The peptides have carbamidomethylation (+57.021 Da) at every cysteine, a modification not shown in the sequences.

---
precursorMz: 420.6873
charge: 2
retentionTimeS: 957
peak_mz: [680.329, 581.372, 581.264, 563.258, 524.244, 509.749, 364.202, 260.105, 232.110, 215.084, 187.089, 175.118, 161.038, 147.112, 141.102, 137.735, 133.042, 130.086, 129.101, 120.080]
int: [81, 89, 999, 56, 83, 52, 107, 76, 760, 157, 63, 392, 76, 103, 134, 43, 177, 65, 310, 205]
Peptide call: CVGSFDR (0.98)
Molecular formula: C34H53N11O12S
Cleavages seen: 4 of 6
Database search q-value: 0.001
Species: Caenorhabditis elegans
Precursor neutral mass: 839.360 Da
Fragment assignments: 175.118: y1; 524.244: y4; 581.264: y5; 680.329: y6; 260.105: b2; 563.258: y5-H2O; 133.042: a1; 232.110: a2; 120.080: immonium F

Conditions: Derived from Caenorhabditis elegans. Experimental condition: material: embryos; treatment: heat stress (26 °C); extract: GFP-Trap immunoprecipitation. The proteins had been digested by trypsin. The instrument in this experiment was Orbitrap Exploris 480; ions were fragmented by HCD.